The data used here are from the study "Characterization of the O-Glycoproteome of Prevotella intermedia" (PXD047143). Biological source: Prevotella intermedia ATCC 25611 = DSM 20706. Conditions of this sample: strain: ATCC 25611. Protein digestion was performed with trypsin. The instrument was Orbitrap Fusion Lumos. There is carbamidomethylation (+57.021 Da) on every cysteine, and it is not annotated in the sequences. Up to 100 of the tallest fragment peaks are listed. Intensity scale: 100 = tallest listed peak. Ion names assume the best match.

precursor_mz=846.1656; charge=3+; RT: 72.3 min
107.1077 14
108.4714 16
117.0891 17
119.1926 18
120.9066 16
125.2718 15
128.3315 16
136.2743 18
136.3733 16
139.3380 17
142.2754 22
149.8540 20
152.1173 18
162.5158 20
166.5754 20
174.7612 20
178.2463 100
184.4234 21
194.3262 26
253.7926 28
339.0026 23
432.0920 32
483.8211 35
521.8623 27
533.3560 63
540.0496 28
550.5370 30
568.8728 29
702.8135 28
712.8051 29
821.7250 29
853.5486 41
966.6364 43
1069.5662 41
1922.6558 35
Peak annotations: y10 1069.5662, b8 853.5486, b9 966.6364, b9²⁺ 483.8211, b10²⁺ 533.3560, b11²⁺ 568.8728
Best match: NIKSLAILLVAAFLGGGYLAYQIK
Probability: 0.60